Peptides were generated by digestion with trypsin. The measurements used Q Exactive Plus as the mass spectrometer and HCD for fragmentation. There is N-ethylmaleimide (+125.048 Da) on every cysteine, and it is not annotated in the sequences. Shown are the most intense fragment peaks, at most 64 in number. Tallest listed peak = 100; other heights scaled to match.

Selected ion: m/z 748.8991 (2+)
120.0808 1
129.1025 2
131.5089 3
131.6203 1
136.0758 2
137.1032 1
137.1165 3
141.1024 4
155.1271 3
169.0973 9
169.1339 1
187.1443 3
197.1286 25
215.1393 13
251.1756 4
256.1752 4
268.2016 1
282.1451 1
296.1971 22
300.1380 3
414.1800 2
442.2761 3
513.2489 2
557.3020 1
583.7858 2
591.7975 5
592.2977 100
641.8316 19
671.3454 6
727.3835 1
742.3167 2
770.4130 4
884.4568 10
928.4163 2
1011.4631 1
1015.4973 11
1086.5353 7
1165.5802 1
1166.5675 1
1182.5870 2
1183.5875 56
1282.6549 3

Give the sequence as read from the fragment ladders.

Taking the precursor at m/z 748.8991 with its charge of 2+, we get a neutral mass of 1495.784 Da.

y ions: C-terminus first, starting mass water plus a proton (19.018):
y1 155.1271: +136.1093 = K(+8.01)
y2 256.1752: +101.0481 = T
y4 442.2761: +186.1009 = possibly S + V
y5 557.3020: +115.0259 = D
y6 671.3454: +114.0434 = N
y7 770.4130: +99.0676 = V
y8 884.4568: +114.0438 = N
y9 1015.4973: +131.0405 = M
y10 1086.5353: +71.0380 = A
y11 1183.5875: +97.0522 = P
y12 1282.6549: +99.0674 = V
Beyond the last y ion, up to the whole peptide (MH+): 214.14 = possibly L/I + T

The b ladder begins at 1.007 (a proton) and is read from the N-terminus:
b2 215.1393: +214.1320 = possibly L/I + T
b? 727.3835: +512.2442 = a gap, left open

Result: [214.1320 Da]VPAMNVND[186.1009 Da]TK[Label:13C(6)15N(2)], incomplete where a mass is shown.

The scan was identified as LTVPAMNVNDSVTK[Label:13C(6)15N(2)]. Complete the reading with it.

LT accounts for the 214.1320 gap (calc. 214.132).
SV accounts for the 186.1009 gap (calc. 186.100).
Total: 1495.780 Da calculated, 1495.784 Da from the precursor.

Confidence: 99%
Fragment annotation: 137.12 = y1-18; 141.10 = internal-PA-28; 155.13 = y1; 169.10 = internal-PA; 187.14 = a2; 197.13 = b2-18; 215.14 = b2; 256.18 = y2; 296.20 = b3-18; 300.14 = internal-PAM; 414.18 = internal-PAMN; 442.28 = y4; 513.25 = internal-PAMNV; 557.30 = y5; 583.79 = y11-17(2+); 592.30 = y11(2+); 641.83 = y12(2+); 671.35 = y6; 727.38 = b7; 770.41 = y7; 884.46 = y8; 1015.50 = y9; 1086.54 = y10; 1165.58 = y11-18; 1166.57 = y11-17; 1183.59 = y11; 1282.65 = y12